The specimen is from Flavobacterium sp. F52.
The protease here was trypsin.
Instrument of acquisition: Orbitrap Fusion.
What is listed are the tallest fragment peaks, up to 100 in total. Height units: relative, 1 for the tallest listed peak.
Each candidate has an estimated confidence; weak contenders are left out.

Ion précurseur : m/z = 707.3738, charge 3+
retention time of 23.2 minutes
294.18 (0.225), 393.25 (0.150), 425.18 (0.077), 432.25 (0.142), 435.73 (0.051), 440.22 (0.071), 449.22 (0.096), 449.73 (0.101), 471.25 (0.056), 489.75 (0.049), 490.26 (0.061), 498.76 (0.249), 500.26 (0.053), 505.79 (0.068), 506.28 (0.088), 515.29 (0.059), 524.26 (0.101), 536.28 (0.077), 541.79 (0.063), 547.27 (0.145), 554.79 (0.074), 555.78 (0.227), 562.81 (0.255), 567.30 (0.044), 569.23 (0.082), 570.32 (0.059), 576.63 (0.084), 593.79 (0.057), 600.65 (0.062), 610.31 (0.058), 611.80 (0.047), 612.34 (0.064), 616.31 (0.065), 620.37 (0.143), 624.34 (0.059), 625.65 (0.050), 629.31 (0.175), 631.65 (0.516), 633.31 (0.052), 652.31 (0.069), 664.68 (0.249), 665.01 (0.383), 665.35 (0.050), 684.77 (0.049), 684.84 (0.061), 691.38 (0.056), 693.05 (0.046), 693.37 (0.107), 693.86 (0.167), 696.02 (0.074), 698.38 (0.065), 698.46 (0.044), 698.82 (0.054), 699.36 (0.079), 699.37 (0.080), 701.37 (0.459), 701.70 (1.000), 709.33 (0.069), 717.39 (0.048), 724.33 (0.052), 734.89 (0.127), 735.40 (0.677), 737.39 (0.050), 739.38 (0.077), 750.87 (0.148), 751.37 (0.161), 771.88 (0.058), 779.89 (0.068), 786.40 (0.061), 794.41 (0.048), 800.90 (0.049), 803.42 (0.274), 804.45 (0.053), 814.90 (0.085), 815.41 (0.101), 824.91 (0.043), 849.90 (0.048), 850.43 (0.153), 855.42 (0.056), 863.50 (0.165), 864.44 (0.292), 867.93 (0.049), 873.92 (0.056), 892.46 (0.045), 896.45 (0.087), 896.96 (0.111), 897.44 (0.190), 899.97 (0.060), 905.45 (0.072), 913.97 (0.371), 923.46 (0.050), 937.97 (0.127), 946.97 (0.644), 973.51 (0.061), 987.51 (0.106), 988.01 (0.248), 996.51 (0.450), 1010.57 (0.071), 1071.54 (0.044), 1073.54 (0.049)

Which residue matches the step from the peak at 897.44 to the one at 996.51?
Gap 99.07: valine (V), residue mass 99.07.

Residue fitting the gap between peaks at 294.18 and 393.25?
The observed gap, 99.07, agrees with the residue mass of valine (V), 99.07.

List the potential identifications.
KVTGEHSGTVNFKDGAVVFK
Chance of being right: 99%
Could also be: none

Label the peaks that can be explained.
294.18 y2; 393.25 y3; 620.37 y6; 735.40 y7; 863.50 y8; 432.25 y8++; 1010.57 y9; 505.79 y9++; 562.81 y10++; 612.34 y11++; 691.38 y13++; 734.89 y14++; 803.42 y15++; 867.93 y16++; 896.45 y17++; 946.97 y18++; 631.65 y18+++; 664.68 y19+++; 515.29 b5; 739.38 b7; 897.44 b9; 449.22 b9++; 996.51 b10; 498.76 b10++; 555.78 b11++; 629.31 b12++; 693.37 b13++; 750.87 b14++; 814.90 b16++; 864.44 b17++; 913.97 b18++; 987.51 b19++; 717.39 y7-H2O; 794.41 y15-H2O++; 937.97 y18-H2O++; 988.01 y19-NH3++; 440.22 b9-H2O++; 489.75 b10-H2O++; 547.27 b11-NH3++; 684.84 b13-NH3++; 855.42 b17-H2O++; 905.45 b18-NH3++; 701.37 p-H2O+++; 701.70 p-NH3+++; 425.18 int TGEH; 449.73 b9++ iso1; 665.01 y19+++ iso1; 693.86 b13++ iso1; 751.37 b14++ iso1; 896.96 y17++ iso1